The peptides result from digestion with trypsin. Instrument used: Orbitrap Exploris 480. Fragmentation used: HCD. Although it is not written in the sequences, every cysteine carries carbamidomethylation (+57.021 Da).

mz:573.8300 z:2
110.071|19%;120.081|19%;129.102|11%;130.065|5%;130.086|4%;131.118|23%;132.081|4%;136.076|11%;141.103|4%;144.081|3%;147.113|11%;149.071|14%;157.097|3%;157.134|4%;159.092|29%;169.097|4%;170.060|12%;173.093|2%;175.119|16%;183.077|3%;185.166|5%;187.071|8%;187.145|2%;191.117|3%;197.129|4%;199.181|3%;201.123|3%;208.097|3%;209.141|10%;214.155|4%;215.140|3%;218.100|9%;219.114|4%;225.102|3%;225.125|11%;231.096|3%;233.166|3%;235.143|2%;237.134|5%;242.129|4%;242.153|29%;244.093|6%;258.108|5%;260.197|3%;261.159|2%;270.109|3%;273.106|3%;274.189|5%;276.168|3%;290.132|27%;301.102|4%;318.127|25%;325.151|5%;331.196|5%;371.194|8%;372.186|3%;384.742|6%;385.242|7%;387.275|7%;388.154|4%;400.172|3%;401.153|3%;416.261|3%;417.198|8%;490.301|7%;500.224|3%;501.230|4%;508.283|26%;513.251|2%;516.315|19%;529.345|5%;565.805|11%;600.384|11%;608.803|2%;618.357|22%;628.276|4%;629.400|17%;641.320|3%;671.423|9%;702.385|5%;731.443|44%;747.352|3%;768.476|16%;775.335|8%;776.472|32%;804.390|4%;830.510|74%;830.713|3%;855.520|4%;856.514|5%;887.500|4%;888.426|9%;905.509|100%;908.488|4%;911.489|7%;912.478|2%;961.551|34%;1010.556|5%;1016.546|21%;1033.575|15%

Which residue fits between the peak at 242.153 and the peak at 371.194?
Gap: 129.041 | Match: glutamate (E) | Residue mass: 129.043

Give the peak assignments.
175.119 y1 +R
274.189 y2 +V
387.275 y3 +L
516.315 y4 +E
629.400 y5 +I
776.472 y6 +F
905.509 y7 +E
1033.575 y8 +Q
242.153 b2 +IQ
371.194 b3 +E
887.500 y7-H2O
1016.546 y8-NH3
508.283 y8-H2O++
225.125 b2-NH3
501.230 b4-NH3
214.155 a2
120.081 F immonium

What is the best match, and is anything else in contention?
IQEFIELVR
Assignment confidence: very strong

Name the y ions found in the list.
y1, y2, y3, y4, y5, y6, y7 and y8.